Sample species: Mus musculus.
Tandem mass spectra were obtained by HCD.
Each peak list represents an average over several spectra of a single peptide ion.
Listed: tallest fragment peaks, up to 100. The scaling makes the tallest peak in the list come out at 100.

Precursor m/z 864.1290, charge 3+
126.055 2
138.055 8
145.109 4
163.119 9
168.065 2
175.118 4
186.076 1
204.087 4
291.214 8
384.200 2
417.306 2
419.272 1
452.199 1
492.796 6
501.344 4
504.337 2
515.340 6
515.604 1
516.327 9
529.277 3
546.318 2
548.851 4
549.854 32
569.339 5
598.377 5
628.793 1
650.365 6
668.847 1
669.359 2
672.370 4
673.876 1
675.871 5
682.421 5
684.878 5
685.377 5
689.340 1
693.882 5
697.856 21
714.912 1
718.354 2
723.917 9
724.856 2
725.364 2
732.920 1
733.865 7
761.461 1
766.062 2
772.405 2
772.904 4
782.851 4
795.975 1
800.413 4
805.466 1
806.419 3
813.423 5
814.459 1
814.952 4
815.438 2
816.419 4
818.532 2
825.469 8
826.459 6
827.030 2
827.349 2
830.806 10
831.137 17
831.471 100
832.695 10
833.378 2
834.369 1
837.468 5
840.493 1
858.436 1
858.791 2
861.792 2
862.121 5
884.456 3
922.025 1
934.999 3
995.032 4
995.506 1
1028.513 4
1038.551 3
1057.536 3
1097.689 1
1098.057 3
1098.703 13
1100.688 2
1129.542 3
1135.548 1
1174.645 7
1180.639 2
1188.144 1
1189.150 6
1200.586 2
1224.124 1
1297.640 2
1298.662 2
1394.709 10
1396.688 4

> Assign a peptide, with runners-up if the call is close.
(itraq4)-K(itraq4)SPVGK(itraq4)S(ph)PPATGSAYGSSQK(itraq4) (confidence 99%)

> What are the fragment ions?
831.471 is precursor-H3PO4(3+), 549.854 is b7-H3PO4(2+), 697.856 is y13(2+), 1098.703 is b7-H3PO4, 1394.709 is y13, 291.214 is y1, 515.340 is b6(2+), 650.365 is y5, 682.421 is b10-H3PO4(2+), 598.377 is b8-H3PO4(2+), 813.423 is y6, 145.109 is intact tag, 1028.513 is y9, 995.032 is y18-H3PO4(2+), 1038.551 is y19-H3PO4(2+), 884.456 is y7, 1129.542 is y10, 1297.640 is y12, 417.306 is b1, 725.364 is y19(3+), 1200.586 is y11, 504.337 is b2, 1298.662 is y12+i, 922.025 is b15-H3PO4(2+), 995.506 is y17(2+), 419.272 is y2, 840.493 is b14-H3PO4(2+), 689.340 is y13-NH3(2+), 761.461 is b12-H3PO4(2+)